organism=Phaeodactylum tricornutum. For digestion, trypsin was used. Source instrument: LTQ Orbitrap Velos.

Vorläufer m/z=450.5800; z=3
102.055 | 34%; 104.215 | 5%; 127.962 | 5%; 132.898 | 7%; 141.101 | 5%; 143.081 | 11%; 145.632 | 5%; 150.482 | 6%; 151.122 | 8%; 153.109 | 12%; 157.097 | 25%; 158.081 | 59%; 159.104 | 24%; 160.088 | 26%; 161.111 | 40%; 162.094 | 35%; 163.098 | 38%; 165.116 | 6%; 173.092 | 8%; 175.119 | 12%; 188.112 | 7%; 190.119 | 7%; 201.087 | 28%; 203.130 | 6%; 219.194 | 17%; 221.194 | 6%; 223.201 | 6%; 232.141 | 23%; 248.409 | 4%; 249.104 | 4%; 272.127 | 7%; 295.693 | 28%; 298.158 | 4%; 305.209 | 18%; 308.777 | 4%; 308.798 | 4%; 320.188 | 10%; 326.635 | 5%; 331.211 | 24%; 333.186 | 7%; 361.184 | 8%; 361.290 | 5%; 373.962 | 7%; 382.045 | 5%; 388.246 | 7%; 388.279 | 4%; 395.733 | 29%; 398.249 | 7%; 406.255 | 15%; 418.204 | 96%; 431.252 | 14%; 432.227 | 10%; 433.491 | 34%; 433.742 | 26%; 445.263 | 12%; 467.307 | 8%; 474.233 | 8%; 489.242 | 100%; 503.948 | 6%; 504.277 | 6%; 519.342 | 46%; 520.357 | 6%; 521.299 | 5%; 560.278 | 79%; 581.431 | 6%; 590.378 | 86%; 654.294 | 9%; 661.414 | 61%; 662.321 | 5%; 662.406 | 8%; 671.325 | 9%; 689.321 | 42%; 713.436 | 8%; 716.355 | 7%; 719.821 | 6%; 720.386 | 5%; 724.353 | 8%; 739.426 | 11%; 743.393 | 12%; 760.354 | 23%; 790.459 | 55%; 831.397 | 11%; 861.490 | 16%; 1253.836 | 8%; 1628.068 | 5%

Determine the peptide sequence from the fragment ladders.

Precursor m/z = 450.5800, charge = 3+, neutral mass = 1348.718 Da.

The y ions, taken from the C-terminus, build up from water plus a proton (19.018):
y1 175.119: +156.101 = R
y2 232.141: +57.022 = G
y3 361.184: +129.043 = E
y4 418.204: +57.020 = G
y5 489.242: +71.038 = A
y6 560.278: +71.036 = A
y7 689.321: +129.043 = E
y8 760.354: +71.033 = A
y9 831.397: +71.043 = A
Gap from the last y ion to MH+: 518.33 = tentatively L/I + T, after taking off the terminal +304.21, order unknown

b-ion ladder, read starting at the N-terminus, from a single proton (1.007):
b1 406.255: +405.248 = T with the terminal +304.21
b2 519.342: +113.087 = L/I
b3 590.378: +71.036 = A
b4 661.414: +71.036 = A
b5 790.459: +129.045 = E
b6 861.490: +71.031 = A

Peptide: [+304.2054]-TLAAEAAGEGR | calculated mass: 1348.725 Da. Caveat: nothing in these steps tells L from I.

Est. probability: 99%
Interpreted peaks:
ion	m/z
imm E	102.055
int(AA)	143.081
int(AE-CO)	173.092
y1	175.119
int(AE)	201.087
y2	232.141
y6-NH3++	272.127
y3	361.184
b1	406.255
y4	418.204
y5	489.242
b2	519.342
y6	560.278
b3	590.378
b4	661.414
y7	689.321
y8	760.354
b5	790.459
y9	831.397
b6	861.490